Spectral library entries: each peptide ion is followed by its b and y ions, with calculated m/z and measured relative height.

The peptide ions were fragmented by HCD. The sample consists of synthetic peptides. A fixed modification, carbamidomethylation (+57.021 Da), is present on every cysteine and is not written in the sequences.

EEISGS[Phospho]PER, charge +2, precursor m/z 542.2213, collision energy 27
175.1190	70	y1
259.0925	450	b2
304.1616	10	y2
356.6367	120	y6²⁺
372.1765	60	b3
401.2143	250	y3
413.1787	220	y7²⁺
459.2086	20	b4
568.2126	70	y4
625.2341	330	y5
712.2662	999	y6
825.3502	380	y7
954.3928	20	y8

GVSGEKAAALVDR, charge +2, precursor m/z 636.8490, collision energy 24
157.0972	80	b2
175.1190	320	y1
244.1292	50	b3
290.1459	40	y2
301.1506	10	b4
315.1663	20	b7²⁺
389.2143	70	y3
422.2560	90	y8²⁺
430.1932	170	b5
486.7773	30	y9²⁺
502.2984	90	y4
515.2880	200	y10²⁺
549.7931	20	b12²⁺
558.2882	70	b6
558.8040	999	y11²⁺
573.3355	160	y5
608.3383	60	y12²⁺
629.3253	260	b7
644.3726	350	y6
700.3624	100	b8
715.4097	579	y7
771.3995	70	b9
843.5047	270	y8
884.4836	60	b10
972.5472	40	y9
983.5520	50	b11
1029.5687	60	y10
1098.5790	200	b12
1116.6007	110	y11

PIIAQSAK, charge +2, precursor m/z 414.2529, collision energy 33
147.1128	130	y1
211.1441	420	b2
218.1499	100	y2
305.1819	300	y3
324.2282	50	b3
395.2653	30	b4
433.2405	160	y4
504.2776	480	y5
617.3617	999	y6
730.4457	370	y7

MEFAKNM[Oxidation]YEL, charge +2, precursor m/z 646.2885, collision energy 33
132.1019	150	y1
261.0904	999	b2
261.1445	40	y2
408.1588	190	b3
424.2078	20	y3
434.6882	70	b7²⁺
479.1959	60	b4
571.2432	20	y4
607.2908	30	b5
685.2861	30	y5
721.3338	80	b6
813.3811	120	y6
868.3692	140	b7
884.4182	130	y7
1031.4867	190	y8
1160.5293	40	y9

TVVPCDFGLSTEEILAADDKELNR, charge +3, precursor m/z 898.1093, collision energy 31
175.1190	60	y1
201.1234	999	b2
289.1619	40	y2
300.1918	100	b3
330.1954	20	y5²⁺
387.7089	30	y6²⁺
402.2459	80	y3
445.2223	20	y7²⁺
480.7409	60	y8²⁺
516.2595	80	y9²⁺
531.2885	70	y4
572.8015	70	y10²⁺
629.3435	20	y11²⁺
659.3835	180	y5
672.3021	20	b6
693.8648	20	y12²⁺
758.3861	20	y13²⁺
774.4105	160	y6
808.9099	30	y14²⁺
852.4260	130	y15²⁺
889.4374	180	y7
908.9680	50	y16²⁺
937.4787	140	y17²⁺
960.4745	310	y8
1011.0129	120	y18²⁺
1031.5116	490	y9
1068.5264	170	y19²⁺
1144.5957	350	y10
1148.5417	130	y20²⁺
1197.0681	490	y21²⁺
1246.6023	50	y22²⁺
1257.6797	100	y11
1386.7223	80	y12
1515.7649	60	y13
1616.8126	60	y14
1703.8446	100	y15
1816.9287	10	y16
1873.9502	30	y17

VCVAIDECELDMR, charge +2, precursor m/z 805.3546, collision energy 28
175.1190	90	y1
260.1064	919	b2
306.1594	330	y2
359.1747	460	b3
421.1864	110	y3
430.2119	410	b4
534.2704	40	y4
543.2960	80	b5
590.7523	30	y9²⁺
658.3229	20	b6
663.3130	40	y5
675.8051	30	y11²⁺
755.8204	30	y12²⁺
823.3437	220	y6
952.3863	270	y7
1067.4132	999	y8
1180.4973	539	y9
1251.5344	789	y10
1350.6028	529	y11

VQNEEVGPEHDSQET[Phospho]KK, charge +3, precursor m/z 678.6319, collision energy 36
147.1128	270	y1
228.1343	999	b2
275.2078	370	y2
342.1772	180	b3
526.7241	60	y8²⁺
639.7717	100	y10²⁺
668.2825	270	y11²⁺
717.8167	110	y12²⁺
782.3380	110	y13²⁺
800.3550	160	y6
880.3440	160	b15²⁺
903.8807	90	y15²⁺
915.3819	120	y7
1052.4408	110	y8
1278.5361	80	y10
1335.5576	150	y11

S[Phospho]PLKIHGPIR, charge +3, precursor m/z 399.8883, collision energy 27
175.1190	130	y1
193.1315	80	y3²⁺
221.6423	110	y4²⁺
288.2030	60	y2
290.1717	300	y5²⁺
346.7137	130	y6²⁺
385.2558	340	y3
410.7612	350	y7²⁺
442.2773	999	y4
467.3033	290	y8²⁺
515.8297	210	y9²⁺
579.3362	300	y5
692.4202	140	y6
820.5152	30	y7

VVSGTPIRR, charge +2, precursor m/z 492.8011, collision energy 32
175.1190	999	y1
199.1441	616	b2
271.1821	182	y4²⁺
286.1761	61	b3
321.7059	40	y5²⁺
331.2201	30	y2
350.2166	101	y6²⁺
393.7327	535	y7²⁺
443.2669	616	y8²⁺
541.3569	363	y4
642.4045	50	y5
699.4260	141	y6
786.4581	827	y7
810.4832	262	b8
885.5265	121	y8

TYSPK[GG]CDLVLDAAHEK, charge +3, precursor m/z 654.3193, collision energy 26
147.1128	50	y1
265.1183	320	b2
276.1554	20	y2
278.1479	10	y5²⁺
352.1503	120	b3
392.2034	90	y7²⁺
413.2143	50	y3
441.7376	40	y8²⁺
484.2514	50	y4
498.2797	20	y9²⁺
540.2449	40	b8²⁺
555.2885	150	y5
589.7792	40	b9²⁺
635.8085	30	y11²⁺
646.3212	40	b10²⁺
670.3155	290	y6
691.3409	30	b5
756.8774	70	y12²⁺
783.3995	490	y7
805.4037	729	y13²⁺
848.9198	999	y14²⁺
882.4680	180	y8
930.4515	50	y15²⁺
966.3986	30	b7
995.5520	30	y9
1079.4827	100	b8
1178.5510	40	b9
1270.6096	30	y11

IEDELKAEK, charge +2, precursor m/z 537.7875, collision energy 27
147.1128	113	y1
243.1339	532	b2
276.1554	32	y2
347.1925	97	y3
358.1609	113	b3
416.7242	177	y7²⁺
475.2875	97	y4
481.2455	322	y8²⁺
487.2035	81	b4
588.3715	113	y5
600.2875	32	b5
717.4141	129	y6
799.4196	32	b7
832.4411	999	y7
928.4622	81	b8
961.4836	467	y8

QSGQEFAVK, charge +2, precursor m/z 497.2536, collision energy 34
147.1128	999	y1
216.0979	90	b2
246.1812	559	y2
273.1194	350	b3
317.2183	430	y3
361.1976	20	y6²⁺
464.2867	519	y4
593.3293	509	y5
721.3879	80	y6
748.3260	10	b7
778.4094	460	y7
865.4414	240	y8

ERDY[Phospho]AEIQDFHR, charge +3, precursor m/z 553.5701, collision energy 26
156.5926	10	y2²⁺
175.1190	170	y1
230.1268	110	y3²⁺
287.6403	60	y4²⁺
312.1779	130	y2
322.6074	40	b4²⁺
351.6695	230	y5²⁺
358.1260	50	b5²⁺
401.1779	10	b3
408.2116	300	y6²⁺
422.6473	190	b6²⁺
459.2463	310	y3
472.7329	20	y7²⁺
479.1893	60	b7²⁺
508.2514	10	y8²⁺
543.2186	10	b8²⁺
574.2732	939	y4
600.7321	20	b9²⁺
629.7662	10	y9²⁺
644.2076	100	b4
687.2797	30	y10²⁺
702.3318	899	y5
715.2447	250	b5
742.7957	60	b11²⁺
815.4158	130	y6
844.2873	999	b6
944.4584	30	y7
957.3713	280	b7
1085.4299	10	b8
1200.4569	30	b9

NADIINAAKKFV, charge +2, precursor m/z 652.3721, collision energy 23
186.0873	450	b2
265.1547	310	y2
301.1143	340	b3
393.2496	170	y3
414.1983	450	b4
502.3186	120	y9²⁺
520.2984	90	b10²⁺
521.3446	90	y4
527.2824	160	b5
559.8320	310	y10²⁺
592.3817	120	y5
593.8326	999	b11²⁺
595.3506	140	y11²⁺
663.4188	130	y6
712.3624	90	b7
777.4617	410	y7
783.3995	110	b8
890.5458	549	y8
911.4945	70	b9
1003.6299	170	y9
1039.5895	330	b10
1118.6569	220	y10